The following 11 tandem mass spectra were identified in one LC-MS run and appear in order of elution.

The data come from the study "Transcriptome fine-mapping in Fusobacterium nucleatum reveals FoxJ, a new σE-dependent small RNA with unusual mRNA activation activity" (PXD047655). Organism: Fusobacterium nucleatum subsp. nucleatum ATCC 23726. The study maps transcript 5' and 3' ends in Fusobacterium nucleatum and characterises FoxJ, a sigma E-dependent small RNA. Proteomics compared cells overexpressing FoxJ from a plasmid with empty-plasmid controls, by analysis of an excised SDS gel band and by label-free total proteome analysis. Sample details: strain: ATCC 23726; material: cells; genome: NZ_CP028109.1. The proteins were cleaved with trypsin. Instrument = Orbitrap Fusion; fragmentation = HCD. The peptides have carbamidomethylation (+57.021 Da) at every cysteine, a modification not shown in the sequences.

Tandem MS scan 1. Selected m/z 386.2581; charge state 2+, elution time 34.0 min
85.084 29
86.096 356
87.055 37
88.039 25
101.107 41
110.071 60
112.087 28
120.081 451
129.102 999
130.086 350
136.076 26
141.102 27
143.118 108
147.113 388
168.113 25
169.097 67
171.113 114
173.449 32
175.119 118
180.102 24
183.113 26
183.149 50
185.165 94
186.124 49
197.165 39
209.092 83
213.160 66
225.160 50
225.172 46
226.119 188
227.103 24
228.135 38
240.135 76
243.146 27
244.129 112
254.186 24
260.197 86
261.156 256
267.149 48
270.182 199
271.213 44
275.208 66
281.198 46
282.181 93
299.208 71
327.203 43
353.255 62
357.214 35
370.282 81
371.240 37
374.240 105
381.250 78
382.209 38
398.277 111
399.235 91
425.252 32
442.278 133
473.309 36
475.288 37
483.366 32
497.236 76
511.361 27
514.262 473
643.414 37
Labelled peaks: 147.11 y1; 261.16 y2; 374.24 y3; 473.31 y4; 643.41 y6; 186.12 b2; 299.21 b3; 398.28 b4; 511.36 b5; 129.10 y1-H2O; 130.09 y1-NH3; 243.15 y2-H2O; 244.13 y2-NH3; 357.21 y3-NH3; 168.11 b2-H2O; 169.10 b2-NH3; 281.20 b3-H2O; 282.18 b3-NH3; 381.25 b4-NH3; 101.11 a1; 271.21 a3; 370.28 a4; 483.37 a5; 270.18 int(GIV); 327.20 int(VIN); 86.10 Imm-L/I; 87.06 Imm-N
Assignment: KGIVINK - 99%
Mass error: +0.3 ppm; Matched intensity: 55%; Neutral mass: 770.502 Da; Order not fixed by the main ion series: none

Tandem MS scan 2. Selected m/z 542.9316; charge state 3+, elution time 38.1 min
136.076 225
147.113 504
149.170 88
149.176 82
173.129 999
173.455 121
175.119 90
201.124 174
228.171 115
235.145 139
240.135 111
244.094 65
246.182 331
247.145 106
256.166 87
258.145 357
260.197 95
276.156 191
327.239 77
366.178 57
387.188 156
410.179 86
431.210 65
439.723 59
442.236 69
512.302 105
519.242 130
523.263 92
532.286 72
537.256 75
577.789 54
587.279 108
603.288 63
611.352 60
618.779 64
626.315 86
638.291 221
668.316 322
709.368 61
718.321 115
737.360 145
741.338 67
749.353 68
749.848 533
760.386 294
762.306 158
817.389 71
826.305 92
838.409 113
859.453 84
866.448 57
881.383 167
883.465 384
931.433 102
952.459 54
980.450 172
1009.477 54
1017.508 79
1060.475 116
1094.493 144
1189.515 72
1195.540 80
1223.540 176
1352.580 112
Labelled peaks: 147.11 y1; 276.16 y2; 519.24 y4; 749.35 y6; 618.78 y10(2+); 668.32 y11(2+); 749.85 y12(2+); 439.72 b7(2+); 1009.48 b8; 258.15 y2-H2O; 387.19 y3-H2O; 366.18 y6-H2O(2+); 741.34 y12-NH3(2+); 431.21 b7-NH3(2+); 603.29 b10-NH3(2+); 537.26 prec-NH3(3+); 136.08 Imm-Y
Assignment: KYVSREDMVNEEK - 99%
Mass error: +0.6 ppm; Matched intensity: 32%; Protein's organism: Fusobacterium nucleatum; Neutral mass: 1625.773 Da; Order not fixed by the main ion series: S4-D7, N10-E11

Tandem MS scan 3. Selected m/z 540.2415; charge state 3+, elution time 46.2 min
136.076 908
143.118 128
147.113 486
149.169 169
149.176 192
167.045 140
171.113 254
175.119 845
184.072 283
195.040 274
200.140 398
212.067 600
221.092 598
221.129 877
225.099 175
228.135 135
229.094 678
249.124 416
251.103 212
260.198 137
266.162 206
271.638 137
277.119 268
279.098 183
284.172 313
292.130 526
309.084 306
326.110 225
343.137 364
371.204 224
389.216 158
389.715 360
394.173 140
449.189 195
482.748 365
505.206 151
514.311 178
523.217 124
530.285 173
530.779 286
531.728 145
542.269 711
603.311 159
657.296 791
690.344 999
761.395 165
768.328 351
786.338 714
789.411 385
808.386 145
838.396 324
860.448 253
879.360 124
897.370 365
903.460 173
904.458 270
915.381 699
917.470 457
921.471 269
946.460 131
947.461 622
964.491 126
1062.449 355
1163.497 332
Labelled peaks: 147.11 y1; 284.17 y2; 371.20 y3; 542.27 y5; 271.64 y5(2+); 657.30 y6; 786.34 y7; 915.38 y8; 1062.45 y9; 531.73 y9(2+); 1163.50 y10; 229.09 b2; 343.14 b3; 266.16 y2-H2O; 768.33 y7-H2O; 897.37 y8-H2O; 449.19 y8-H2O(2+); 523.22 y9-NH3(2+); 212.07 b2-NH3; 326.11 b3-NH3
Assignment: NNNITFEEDGNSHK - 99%
Mass error: +0.5 ppm; Matched intensity: 37%; Protein's organism: Fusobacterium nucleatum; Neutral mass: 1617.703 Da; Order not fixed by the main ion series: G10-N11

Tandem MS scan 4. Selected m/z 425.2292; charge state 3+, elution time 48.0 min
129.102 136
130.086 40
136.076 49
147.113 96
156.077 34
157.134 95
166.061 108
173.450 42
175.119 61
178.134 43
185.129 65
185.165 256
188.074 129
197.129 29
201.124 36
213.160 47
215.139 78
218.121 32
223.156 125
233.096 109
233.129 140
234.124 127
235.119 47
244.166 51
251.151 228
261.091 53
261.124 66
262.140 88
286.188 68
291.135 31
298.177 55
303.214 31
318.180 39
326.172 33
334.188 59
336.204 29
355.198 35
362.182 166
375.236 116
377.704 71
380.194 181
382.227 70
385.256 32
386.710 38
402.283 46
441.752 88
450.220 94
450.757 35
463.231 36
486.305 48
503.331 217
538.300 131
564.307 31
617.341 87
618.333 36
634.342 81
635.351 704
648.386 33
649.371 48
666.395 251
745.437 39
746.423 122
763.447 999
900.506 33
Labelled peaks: 147.11 y1; 303.21 y2; 402.28 y3; 503.33 y4; 666.40 y5; 763.45 y6; 382.23 y6(2+); 900.51 y7; 450.76 y7(2+); 261.09 b2; 129.10 y1-H2O; 130.09 y1-NH3; 286.19 y2-NH3; 385.26 y3-NH3; 486.31 y4-NH3; 648.39 y5-H2O; 649.37 y5-NH3; 745.44 y6-H2O; 746.42 y6-NH3; 441.75 y7-H2O(2+); 233.10 a2; 362.18 int(ELH-H2O); 380.19 int(ELH); 617.34 int(PYTVR); 136.08 Imm-Y
Assignment: MELHPYTVRK - 99%
Mass error: +0.7 ppm; Matched intensity: 46%; Protein's organism: Fusobacterium nucleatum; Neutral mass: 1272.666 Da; Order not fixed by the main ion series: M1-E2

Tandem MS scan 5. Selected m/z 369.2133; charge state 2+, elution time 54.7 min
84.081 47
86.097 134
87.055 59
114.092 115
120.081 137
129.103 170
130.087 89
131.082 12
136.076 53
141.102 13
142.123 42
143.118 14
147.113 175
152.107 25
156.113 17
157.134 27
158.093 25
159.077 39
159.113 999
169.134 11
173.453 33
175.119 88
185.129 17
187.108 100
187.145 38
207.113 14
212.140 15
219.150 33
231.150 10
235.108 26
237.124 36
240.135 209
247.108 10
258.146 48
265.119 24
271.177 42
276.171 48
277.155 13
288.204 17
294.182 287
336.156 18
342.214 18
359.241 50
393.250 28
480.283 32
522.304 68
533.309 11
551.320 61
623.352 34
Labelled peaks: 147.11 y1; 294.18 y2; 393.25 y3; 480.28 y4; 551.32 y5; 187.11 b2; 258.15 b3; 129.10 y1-H2O; 130.09 y1-NH3; 276.17 y2-H2O; 277.16 y2-NH3; 533.31 y5-H2O; 240.14 b3-H2O; 159.11 a2; 131.08 int(AS-CO); 159.08 int(AS); 84.08 Imm-K-NH3; 120.08 Imm-F
Assignment: SVASVFK - 99%
Mass error: +0.1 ppm; Matched intensity: 69%; Protein's organism: Fusobacterium nucleatum; Neutral mass: 736.412 Da; Order not fixed by the main ion series: S1-V2

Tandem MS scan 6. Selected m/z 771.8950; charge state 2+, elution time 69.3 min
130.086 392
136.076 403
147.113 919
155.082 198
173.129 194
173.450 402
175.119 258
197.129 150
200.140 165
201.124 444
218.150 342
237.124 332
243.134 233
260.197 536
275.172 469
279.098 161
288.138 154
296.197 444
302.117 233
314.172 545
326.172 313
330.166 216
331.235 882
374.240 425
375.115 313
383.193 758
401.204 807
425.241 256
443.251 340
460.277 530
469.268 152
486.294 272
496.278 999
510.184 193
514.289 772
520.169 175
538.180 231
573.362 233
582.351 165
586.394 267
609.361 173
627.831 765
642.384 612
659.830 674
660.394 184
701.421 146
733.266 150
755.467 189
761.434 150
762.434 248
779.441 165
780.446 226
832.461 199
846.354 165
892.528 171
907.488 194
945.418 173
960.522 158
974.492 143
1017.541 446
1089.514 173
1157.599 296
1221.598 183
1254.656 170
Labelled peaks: 147.11 y1; 218.15 y2; 642.38 y6; 779.44 y7; 892.53 y8; 375.12 b4; 538.18 b5; 130.09 y1-NH3; 200.14 y2-H2O; 201.12 y2-NH3; 761.43 y7-H2O; 520.17 b5-H2O; 510.18 a5; 326.17 int(PVE); 425.24 int(PVEV); 496.28 int(PVEVA); 136.08 Imm-Y
Assignment: SGDDYIIHPVEVAK - 99%
Mass error: +1.9 ppm; Matched intensity: 29%; Protein's organism: Fusobacterium nucleatum; Neutral mass: 1541.775 Da; Order not fixed by the main ion series: S1-D4, P9-V12

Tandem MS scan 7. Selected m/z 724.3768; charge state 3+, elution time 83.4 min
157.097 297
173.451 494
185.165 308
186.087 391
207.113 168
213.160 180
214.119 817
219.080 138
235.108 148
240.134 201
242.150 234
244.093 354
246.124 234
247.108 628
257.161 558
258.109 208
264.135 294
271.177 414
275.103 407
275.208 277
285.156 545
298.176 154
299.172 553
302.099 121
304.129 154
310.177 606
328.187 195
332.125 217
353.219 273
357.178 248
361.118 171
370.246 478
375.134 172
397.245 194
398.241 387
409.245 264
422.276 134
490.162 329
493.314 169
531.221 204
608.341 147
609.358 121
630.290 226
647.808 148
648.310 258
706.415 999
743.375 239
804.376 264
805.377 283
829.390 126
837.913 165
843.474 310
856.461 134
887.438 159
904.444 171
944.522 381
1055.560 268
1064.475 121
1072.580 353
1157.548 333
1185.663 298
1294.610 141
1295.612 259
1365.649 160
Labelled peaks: 310.18 y2; 409.25 y3; 609.36 y5; 706.42 y6; 843.47 y7; 944.52 y8; 1072.58 y9; 1185.66 y10; 837.91 y14(2+); 157.10 b2; 214.12 b3; 285.16 b4; 398.24 b5; 743.38 b8; 1055.56 y9-NH3; 257.16 a4; 370.25 a5; 186.09 int(GGA); 242.15 int(GAL); 298.18 int(PTV); 299.17 int(GGAL); 328.19 int(LVD); 357.18 int(NEI); 361.12 int(DMN); 375.13 int(MNE); 397.25 int(PTVV); 490.16 int(DMNE)
Assignment: VGGALVDMNEIQTHPTVVYK - 99%
Mass error: -0.3 ppm; Matched intensity: 53%; Protein's organism: Fusobacterium nucleatum; Neutral mass: 2170.109 Da; Order not fixed by the main ion series: V1-G2, D7-M8, N9-E10, T16-V17, Y19-K20
Likely interfering peptide: QYGAEVILHGDVYDDAFKK, 3+, precursor 723.36. Ions: 275.21 y2; 422.28 y3; 493.31 y4; 608.34 y5; 1157.55 y10; 1294.61 y11

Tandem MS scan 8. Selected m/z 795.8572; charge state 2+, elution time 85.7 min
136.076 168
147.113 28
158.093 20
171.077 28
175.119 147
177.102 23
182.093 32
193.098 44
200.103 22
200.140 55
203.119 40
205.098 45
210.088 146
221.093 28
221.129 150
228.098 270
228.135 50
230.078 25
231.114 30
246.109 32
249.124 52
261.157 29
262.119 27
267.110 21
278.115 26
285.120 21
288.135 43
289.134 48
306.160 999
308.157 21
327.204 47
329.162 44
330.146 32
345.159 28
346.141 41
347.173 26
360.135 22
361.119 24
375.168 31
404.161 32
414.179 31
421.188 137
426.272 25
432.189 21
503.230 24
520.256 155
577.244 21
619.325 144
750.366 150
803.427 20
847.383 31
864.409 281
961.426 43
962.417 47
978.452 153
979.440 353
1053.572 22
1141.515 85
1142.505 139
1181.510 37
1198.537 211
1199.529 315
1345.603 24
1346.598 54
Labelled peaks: 175.12 y1; 306.16 y2; 421.19 y3; 520.26 y4; 619.33 y5; 750.37 y6; 864.41 y7; 978.45 y8; 1141.52 y9; 1198.54 y10; 1345.60 y11; 246.11 b3; 158.09 y1-NH3; 289.13 y2-NH3; 404.16 y3-NH3; 503.23 y4-NH3; 847.38 y7-NH3; 961.43 y8-NH3; 1181.51 y10-NH3; 228.10 b3-H2O; 375.17 b4-H2O; 432.19 b5-H2O; 177.10 int(FG-CO); 193.10 int(GY-CO); 205.10 int(FG); 221.09 int(GY); 221.13 int(TF-CO); 231.11 int(TF-H2O); 249.12 int(TF); 278.12 int(YN); 345.16 int(NMV); 360.14 int(NNM); 136.08 Imm-Y
Assignment: GSTFGYNNMVVDMR - 99%
Mass error: +2.0 ppm; Matched intensity: 67%; Protein's organism: Fusobacterium nucleatum; Neutral mass: 1589.700 Da; Order not fixed by the main ion series: G1-T3

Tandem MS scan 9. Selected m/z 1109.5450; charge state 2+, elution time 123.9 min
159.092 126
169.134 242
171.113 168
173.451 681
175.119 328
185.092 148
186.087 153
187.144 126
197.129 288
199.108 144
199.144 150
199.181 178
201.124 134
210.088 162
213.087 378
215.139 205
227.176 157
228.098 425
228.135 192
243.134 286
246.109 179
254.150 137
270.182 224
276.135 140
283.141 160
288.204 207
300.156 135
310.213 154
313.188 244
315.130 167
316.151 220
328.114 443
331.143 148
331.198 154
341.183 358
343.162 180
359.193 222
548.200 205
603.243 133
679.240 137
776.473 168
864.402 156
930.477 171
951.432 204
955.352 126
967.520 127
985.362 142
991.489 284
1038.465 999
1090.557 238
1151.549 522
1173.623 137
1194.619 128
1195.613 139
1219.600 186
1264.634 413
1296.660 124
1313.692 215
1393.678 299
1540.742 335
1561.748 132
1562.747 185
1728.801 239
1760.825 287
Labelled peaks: 776.47 y7; 1760.83 y15; 246.11 b3; 359.19 b4; 228.10 b3-H2O; 341.18 b4-H2O; 331.20 a4
Assignment: GSTIVPTYDDMFDILSGMKK - 90%
Mass error: +2.6 ppm; Matched intensity: 12%; Protein's organism: Fusobacterium nucleatum; Neutral mass: 2217.075 Da; Order not fixed by the main ion series: G1-T3, P6-D13, I14-K20
Likely interfering peptide: DPDYGMFELISSSTMGAAGNR, 2+, precursor 1109.99. Ions: 175.12 y1; 213.09 b2; 328.11 b3; 548.20 b5; 679.24 b6; 864.40 y9; 951.43 y10; 955.35 b8; 1038.47 y11; 1151.55 y12; 1264.63 y13; 1393.68 y14; 1540.74 y15; 1728.80 y17

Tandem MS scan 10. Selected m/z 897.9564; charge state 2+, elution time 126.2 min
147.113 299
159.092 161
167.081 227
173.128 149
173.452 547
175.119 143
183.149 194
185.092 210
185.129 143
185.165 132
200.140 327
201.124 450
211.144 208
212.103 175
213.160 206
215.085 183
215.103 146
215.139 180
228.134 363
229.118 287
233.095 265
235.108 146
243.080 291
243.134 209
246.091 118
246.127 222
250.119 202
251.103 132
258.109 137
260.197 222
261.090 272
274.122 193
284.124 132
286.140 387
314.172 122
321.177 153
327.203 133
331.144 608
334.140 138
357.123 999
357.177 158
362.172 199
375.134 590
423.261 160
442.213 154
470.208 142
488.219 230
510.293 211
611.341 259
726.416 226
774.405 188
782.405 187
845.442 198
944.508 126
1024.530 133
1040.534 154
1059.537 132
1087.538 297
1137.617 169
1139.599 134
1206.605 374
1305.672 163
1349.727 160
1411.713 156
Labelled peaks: 147.11 y1; 321.18 y3; 782.41 y7; 1024.53 y9; 1137.62 y10; 284.12 b3-H2O
Assignment: DSVQEVLEISNFISSK - 90%
Mass error: -3.6 ppm; Matched intensity: 7%; Protein's organism: Fusobacterium nucleatum; Neutral mass: 1793.898 Da; Order not fixed by the main ion series: D1-V6, E8-I9, S10-I13
Likely interfering peptide: EMNLVFDVAYTSYLK, 2+, precursor 896.94. Ions: 260.20 y2; 261.09 b2; 375.13 b3; 423.26 y3; 488.22 b4; 510.29 y4; 611.34 y5; 774.41 y6; 845.44 y7; 944.51 y8; 1059.54 y9; 1206.61 y10; 1305.67 y11

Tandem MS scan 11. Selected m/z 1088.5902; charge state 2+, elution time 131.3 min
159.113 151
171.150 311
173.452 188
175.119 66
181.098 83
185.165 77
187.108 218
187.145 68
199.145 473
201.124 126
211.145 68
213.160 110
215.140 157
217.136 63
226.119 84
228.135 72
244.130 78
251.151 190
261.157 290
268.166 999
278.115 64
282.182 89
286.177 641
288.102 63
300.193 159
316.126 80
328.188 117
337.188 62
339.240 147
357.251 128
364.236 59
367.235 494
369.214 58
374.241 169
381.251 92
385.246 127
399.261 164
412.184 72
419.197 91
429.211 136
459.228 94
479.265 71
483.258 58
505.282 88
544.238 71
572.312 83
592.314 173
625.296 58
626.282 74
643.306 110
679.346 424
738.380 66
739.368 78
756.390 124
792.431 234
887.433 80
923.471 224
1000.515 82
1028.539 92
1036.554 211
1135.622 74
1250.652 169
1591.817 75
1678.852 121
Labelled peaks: 261.16 y2; 374.24 y3; 505.28 y4; 592.31 y5; 679.35 y6; 792.43 y7; 923.47 y8; 1036.55 y9; 1135.62 y10; 1250.65 y11; 1591.82 y15; 1678.85 y16; 199.15 b2; 286.18 b3; 385.25 b4; 244.13 y2-NH3; 268.17 b3-H2O; 367.24 b4-H2O; 171.15 a2; 357.25 a4; 159.11 int(VS-CO); 185.17 int(VI-CO); 187.11 int(VS); 201.12 int(IS); 213.16 int(VI); 228.14 int(NI); 282.18 int(SVI-H2O); 300.19 int(SVI); 316.13 int(SGGN); 328.19 int(IDV); 399.26 int(VSVI); 419.20 int(MISS); 459.23 int(DVLM)
Assignment: VVSVISGGNIDVLMISSMINK - 99%
Mass error: +0.7 ppm; Matched intensity: 72%; Protein's organism: Fusobacterium nucleatum; Neutral mass: 2175.166 Da; Order not fixed by the main ion series: G7-I10, N20-K21